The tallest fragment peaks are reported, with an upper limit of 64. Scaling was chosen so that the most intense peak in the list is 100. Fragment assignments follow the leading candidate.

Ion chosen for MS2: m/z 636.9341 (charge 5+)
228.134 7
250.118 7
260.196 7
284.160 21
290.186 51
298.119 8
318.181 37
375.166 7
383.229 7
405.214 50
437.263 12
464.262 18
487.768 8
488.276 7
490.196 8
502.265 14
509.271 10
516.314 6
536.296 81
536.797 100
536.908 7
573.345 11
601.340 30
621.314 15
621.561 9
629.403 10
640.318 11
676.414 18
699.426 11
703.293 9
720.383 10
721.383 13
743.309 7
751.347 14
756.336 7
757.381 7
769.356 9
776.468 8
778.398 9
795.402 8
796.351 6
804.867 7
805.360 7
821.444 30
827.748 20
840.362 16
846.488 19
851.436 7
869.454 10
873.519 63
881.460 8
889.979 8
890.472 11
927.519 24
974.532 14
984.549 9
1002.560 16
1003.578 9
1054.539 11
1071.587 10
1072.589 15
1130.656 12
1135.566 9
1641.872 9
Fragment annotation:
260.20  y2 +LK
516.31  y4 +QQ
629.40  y5 +L
776.47  y6 +F
873.52  y7 +P
437.26  y7^2
1002.56  y8 +E
1130.66  y9 +K
1641.87  y13
821.44  y13^2
889.98  y14^2 +H
1135.57  y18^2
757.38  y18^3
795.40  y19^3 +N
827.75  y20^3 +P
318.18  b2 +(+57.02)-FL
405.21  b3 +S
502.27  b4 +P
601.34  b5 +V
984.55  y8-18
881.46  y14-17^2
290.19  a2
284.16  internal SPV
375.17  internal PNY
383.23  internal SPVV
490.20  internal PNYD
640.32  internal PNYHK
Top candidate: (+57.02)-FLSPVVPNYDNVHPNYHKEPFLQQLK - 0.75 / anything else - 0.25
Precursor neutral mass: 3179.634 Da

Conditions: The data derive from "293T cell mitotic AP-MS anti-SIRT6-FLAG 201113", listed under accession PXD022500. The sample material stems from Homo sapiens. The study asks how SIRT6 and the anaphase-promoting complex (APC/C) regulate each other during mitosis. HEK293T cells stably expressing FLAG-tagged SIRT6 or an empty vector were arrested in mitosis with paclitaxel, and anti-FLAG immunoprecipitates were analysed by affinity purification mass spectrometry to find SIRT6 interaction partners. Recorded for this sample: strain: HEK293T; material: cells; treatment: paclitaxel (mitotic arrest); time: mitosis; medium: DMEM with 10% fetal bovine serum; extract: anti-FLAG immunoprecipitation, in-gel digest. Peptides were generated by digestion with trypsin. Run on Q Exactive HF, fragmented with HCD.